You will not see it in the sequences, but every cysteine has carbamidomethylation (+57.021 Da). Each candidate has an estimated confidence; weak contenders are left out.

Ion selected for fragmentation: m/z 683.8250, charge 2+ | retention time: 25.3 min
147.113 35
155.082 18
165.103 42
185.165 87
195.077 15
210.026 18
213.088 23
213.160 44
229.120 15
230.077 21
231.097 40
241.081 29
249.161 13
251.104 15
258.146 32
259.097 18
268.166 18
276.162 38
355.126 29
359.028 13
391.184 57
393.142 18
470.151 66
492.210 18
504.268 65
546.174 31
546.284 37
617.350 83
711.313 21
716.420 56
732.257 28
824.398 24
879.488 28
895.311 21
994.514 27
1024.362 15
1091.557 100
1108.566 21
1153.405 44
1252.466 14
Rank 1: EENDYVIIDEK (99%)
Modified residues: none
Theoretical neutral mass: 1365.6300 Da
Mass error: +4.0 ppm
Share of listed intensity explained: 59%
Bonds covered: 8 of 10
Residues whose order the peaks leave open: D9-E10
Labelled peaks:
147.113 35 y1
155.082 18 unassigned
165.103 42 unassigned
185.165 87 int(VI-CO)
195.077 15 unassigned
210.026 18 unassigned
213.088 23 unassigned
213.160 44 int(VI)
229.120 15 int(ID)
230.077 21 int(ND)
231.097 40 a2
241.081 29 b2-H2O
249.161 13 unassigned
251.104 15 unassigned
258.146 32 y2-H2O
259.097 18 b2
268.166 18 unassigned
276.162 38 unassigned
355.126 29 b3-H2O
359.028 13 unassigned
391.184 57 y3
393.142 18 int(NDY)
470.151 66 b4-H2O
492.210 18 int(NDYV)
504.268 65 y4
546.174 31 unassigned
546.284 37 unassigned
617.350 83 y5
711.313 21 unassigned
716.420 56 y6
732.257 28 unassigned
824.398 24 unassigned
879.488 28 y7
895.311 21 unassigned
994.514 27 y8
1024.362 15 unassigned
1091.557 100 unassigned
1108.566 21 y9
1153.405 44 unassigned
1252.466 14 unassigned

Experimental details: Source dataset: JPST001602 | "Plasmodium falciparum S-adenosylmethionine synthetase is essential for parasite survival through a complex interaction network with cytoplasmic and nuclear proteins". Sample conditions: organism: Plasmodium falciparum; strain: NF54; extract: streptavidin pull-down of biotinylated proteins; method: nanoLC-MS/MS Orbitrap Exploris 480 DDA positive mode. Cleavage enzyme: trypsin. These are HCD spectra.